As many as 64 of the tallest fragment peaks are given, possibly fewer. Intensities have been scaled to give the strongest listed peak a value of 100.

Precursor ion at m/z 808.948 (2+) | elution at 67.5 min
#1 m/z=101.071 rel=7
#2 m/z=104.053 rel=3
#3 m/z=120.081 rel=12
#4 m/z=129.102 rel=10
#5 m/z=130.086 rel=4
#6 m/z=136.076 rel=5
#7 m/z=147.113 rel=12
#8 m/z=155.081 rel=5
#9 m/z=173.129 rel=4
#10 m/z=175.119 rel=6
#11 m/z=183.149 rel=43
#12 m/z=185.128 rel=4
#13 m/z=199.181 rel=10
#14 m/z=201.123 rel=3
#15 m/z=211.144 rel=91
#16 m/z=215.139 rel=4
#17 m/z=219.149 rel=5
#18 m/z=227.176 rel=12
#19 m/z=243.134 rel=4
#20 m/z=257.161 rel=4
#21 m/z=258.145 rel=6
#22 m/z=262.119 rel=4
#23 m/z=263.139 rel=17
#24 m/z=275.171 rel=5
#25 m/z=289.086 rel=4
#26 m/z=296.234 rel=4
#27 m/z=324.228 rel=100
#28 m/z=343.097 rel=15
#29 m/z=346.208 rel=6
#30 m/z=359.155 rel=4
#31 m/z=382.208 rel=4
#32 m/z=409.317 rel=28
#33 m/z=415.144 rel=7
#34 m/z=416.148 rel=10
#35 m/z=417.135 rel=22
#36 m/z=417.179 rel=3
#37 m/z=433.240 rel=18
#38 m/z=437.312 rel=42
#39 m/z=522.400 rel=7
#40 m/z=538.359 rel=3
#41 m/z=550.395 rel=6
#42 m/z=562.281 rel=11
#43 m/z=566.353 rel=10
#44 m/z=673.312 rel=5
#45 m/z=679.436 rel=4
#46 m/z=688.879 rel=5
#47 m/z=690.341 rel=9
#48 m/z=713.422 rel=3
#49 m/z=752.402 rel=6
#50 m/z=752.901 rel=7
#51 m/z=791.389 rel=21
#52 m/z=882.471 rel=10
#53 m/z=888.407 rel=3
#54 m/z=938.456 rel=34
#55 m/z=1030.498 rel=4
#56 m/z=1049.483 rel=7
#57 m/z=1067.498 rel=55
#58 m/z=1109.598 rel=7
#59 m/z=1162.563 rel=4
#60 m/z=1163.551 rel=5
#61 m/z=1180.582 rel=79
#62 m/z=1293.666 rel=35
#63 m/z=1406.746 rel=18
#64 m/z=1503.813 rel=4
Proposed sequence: LPLIIEFTQESAQK
Probability correct: 0.99
Modifications: none
Molecular formula: C74H121N17O23
Calculated monoisotopic mass: 1615.8821 Da
Bond coverage: 13 of 13
Order taken from the database: none
Fragment matches:
m/z 101.071: Q immonium
m/z 120.081: F immonium
m/z 129.102: y1-H2O
m/z 130.086: y1-NH3
m/z 147.113: y1
m/z 183.149: a2
m/z 199.181: LI-CO internal
m/z 211.144: b2
m/z 215.139: IE-CO internal
m/z 227.176: LI internal
m/z 243.134: IE internal
m/z 257.161: y2-H2O
m/z 258.145: y2-NH3
m/z 275.171: y2
m/z 296.234: a3
m/z 324.228: b3
m/z 346.208: y3
m/z 359.155: TQE internal
m/z 409.317: a4
m/z 433.240: y4
m/z 437.312: b4
m/z 522.400: a5
m/z 550.395: b5
m/z 562.281: y5
m/z 566.353: PLIIE internal
m/z 673.312: y6-NH3
m/z 679.436: b6
m/z 690.341: y6
m/z 713.422: PLIIEF internal
m/z 752.402: y13^2
m/z 752.901: y13^2 isotope
m/z 791.389: y7
m/z 938.456: y8
m/z 1049.483: y9-H2O
m/z 1067.498: y9
m/z 1162.563: y10-H2O
m/z 1163.551: y10-NH3
m/z 1180.582: y10
m/z 1293.666: y11
m/z 1406.746: y12
m/z 1503.813: y13

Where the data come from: Proteins were digested with trypsin. Acquired on Q Exactive HF.